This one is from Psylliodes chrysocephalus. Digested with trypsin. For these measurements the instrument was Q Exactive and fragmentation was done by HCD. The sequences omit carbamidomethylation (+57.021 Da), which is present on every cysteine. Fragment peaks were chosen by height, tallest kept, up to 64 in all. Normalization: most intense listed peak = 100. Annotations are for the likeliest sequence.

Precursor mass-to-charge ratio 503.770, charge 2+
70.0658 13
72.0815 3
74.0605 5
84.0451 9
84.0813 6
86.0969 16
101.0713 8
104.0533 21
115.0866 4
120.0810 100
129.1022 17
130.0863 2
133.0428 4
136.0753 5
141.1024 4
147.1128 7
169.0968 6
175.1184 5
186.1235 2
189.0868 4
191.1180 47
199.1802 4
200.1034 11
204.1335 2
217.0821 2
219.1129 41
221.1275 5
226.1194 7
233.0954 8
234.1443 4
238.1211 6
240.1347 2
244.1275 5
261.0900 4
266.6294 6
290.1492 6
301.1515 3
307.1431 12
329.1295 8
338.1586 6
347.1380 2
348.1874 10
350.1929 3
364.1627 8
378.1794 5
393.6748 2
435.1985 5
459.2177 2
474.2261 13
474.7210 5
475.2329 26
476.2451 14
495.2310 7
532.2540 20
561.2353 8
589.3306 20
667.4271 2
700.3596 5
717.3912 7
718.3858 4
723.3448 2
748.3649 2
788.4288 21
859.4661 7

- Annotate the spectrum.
  84.0451 is Imm-Q-NH3, 84.0813 is Imm-K-NH3, 86.0969 is Imm-L/I, 101.0713 is Imm-Q, 120.0810 is Imm-F, 129.1022 is y1-H2O, 130.0863 is y1-NH3, 147.1128 is y1, 191.1180 is a2, 200.1034 is int(AQ), 219.1129 is b2, 234.1443 is y2, 290.1492 is b3, 348.1874 is y3, 350.1929 is y6-H2O^2, 459.2177 is y4-NH3, 476.2451 is y4, 589.3306 is y5, 700.3596 is y6-NH3, 717.3912 is y6, 788.4288 is y7, 859.4661 is y8

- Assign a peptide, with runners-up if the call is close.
    FAAQIQNSK 99%

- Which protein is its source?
  Uncharacterized protein (PSYICH_LOCUS6138, A0A9P0CTA2), residues 130 to 138.